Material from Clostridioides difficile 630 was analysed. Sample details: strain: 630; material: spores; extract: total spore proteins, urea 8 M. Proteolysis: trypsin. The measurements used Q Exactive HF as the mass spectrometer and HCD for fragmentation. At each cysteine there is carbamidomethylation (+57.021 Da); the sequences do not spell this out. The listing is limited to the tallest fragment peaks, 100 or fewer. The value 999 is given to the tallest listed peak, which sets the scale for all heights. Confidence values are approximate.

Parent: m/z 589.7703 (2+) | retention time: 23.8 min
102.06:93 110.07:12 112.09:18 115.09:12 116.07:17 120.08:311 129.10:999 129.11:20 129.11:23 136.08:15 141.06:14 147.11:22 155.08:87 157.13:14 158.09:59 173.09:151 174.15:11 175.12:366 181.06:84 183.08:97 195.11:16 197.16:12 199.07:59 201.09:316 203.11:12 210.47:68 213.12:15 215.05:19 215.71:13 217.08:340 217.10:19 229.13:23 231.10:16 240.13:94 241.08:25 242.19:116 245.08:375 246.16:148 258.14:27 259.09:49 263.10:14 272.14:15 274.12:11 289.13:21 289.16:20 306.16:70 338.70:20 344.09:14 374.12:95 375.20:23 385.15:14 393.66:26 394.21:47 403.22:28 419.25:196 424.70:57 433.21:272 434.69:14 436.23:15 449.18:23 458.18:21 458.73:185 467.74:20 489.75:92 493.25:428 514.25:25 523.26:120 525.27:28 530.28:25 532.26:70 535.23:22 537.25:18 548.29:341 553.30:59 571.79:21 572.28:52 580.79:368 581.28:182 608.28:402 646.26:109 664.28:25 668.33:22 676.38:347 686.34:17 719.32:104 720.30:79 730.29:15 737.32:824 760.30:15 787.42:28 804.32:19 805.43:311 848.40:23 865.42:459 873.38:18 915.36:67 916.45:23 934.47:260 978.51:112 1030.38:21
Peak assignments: 102.06 = imm. E | 112.09 = imm. R-17 | 129.11 = imm. R | 158.09 = y1-17 | 175.12 = y1 | 217.08 = a2 | 245.08 = b2 | 289.13 = y2-17 | 306.16 = y2 | 338.70 = y5^2+ | 374.12 = b3 | 394.21 = y6-18^2+ | 403.22 = y6^2+ | 419.25 = y3 | 458.73 = y7-18^2+ | 467.74 = y7^2+ | 523.26 = y8-18^2+ | 530.28 = y4-18 | 532.26 = y8^2+ | 548.29 = y4 | 676.38 = y5 | 760.30 = b6 | 787.42 = y6-18 | 805.43 = y6 | 873.38 = b7 | 934.47 = y7
Matches: {"DEEEKELMR": 0.99}
PTMs: none | Chemical formula: C47H79N13O20S | Calculated monoisotopic mass: 1177.5285 Da | Share of listed intensity explained: 33% | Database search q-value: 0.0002 | Protein: Peptidase, M24 family (CD630_26130, Q182U6) | Residues: 133-141 | Protein's organism: Clostridioides difficile | Stretches of unproven order: none
Probable second peptide in the scan: EALKEDGFNR, 2+, precursor 589.79. Ions: 201.09 = b2 | 289.16 = y2 | 436.23 = y3 | 493.25 = y4 | 608.28 = y5 | 686.34 = b6 | 737.32 = y6 | 865.42 = y7 | 978.51 = y8